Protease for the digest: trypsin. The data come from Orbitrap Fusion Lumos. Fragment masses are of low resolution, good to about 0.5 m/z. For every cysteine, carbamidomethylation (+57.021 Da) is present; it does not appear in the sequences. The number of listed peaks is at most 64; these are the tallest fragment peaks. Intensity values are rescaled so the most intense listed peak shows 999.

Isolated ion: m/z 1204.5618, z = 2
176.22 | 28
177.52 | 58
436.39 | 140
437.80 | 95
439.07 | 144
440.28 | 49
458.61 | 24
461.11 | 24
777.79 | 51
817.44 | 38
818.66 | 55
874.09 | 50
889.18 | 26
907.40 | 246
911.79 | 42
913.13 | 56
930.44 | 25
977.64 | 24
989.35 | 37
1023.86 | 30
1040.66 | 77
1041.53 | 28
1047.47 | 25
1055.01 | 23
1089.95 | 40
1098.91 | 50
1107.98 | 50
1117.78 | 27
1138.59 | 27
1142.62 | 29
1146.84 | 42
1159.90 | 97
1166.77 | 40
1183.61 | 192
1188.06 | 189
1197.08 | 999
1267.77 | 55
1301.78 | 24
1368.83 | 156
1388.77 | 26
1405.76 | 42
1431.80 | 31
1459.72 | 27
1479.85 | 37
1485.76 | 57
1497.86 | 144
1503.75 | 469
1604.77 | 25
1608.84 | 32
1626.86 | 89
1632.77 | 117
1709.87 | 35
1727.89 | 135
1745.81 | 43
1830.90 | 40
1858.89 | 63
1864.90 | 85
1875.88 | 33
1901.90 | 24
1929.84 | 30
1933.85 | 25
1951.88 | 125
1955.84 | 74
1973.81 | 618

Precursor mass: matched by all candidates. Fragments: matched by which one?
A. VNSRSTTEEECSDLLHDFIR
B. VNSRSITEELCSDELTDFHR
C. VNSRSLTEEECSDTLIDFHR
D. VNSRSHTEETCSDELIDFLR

Option D.

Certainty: very strong, 99%
Ion assignments: 439.07: b4-H2O; 911.79: b8; 1040.66: b9; 1041.53: b9 isotope; 1267.77: y10; 1301.78: b11; 1368.83: y11; 1388.77: b12; 1479.85: y12-H2O; 1485.76: b13-H2O; 1497.86: y12; 1503.75: b13; 1604.77: a14; 1608.84: y13-H2O; 1626.86: y13; 1632.77: b14; 1709.87: y14-H2O; 1727.89: y14; 1745.81: b15; 1830.90: a16; 1858.89: b16; 1864.90: y15; 1933.85: y16-H2O; 1951.88: y16; 1955.84: b17-H2O; 1973.81: b17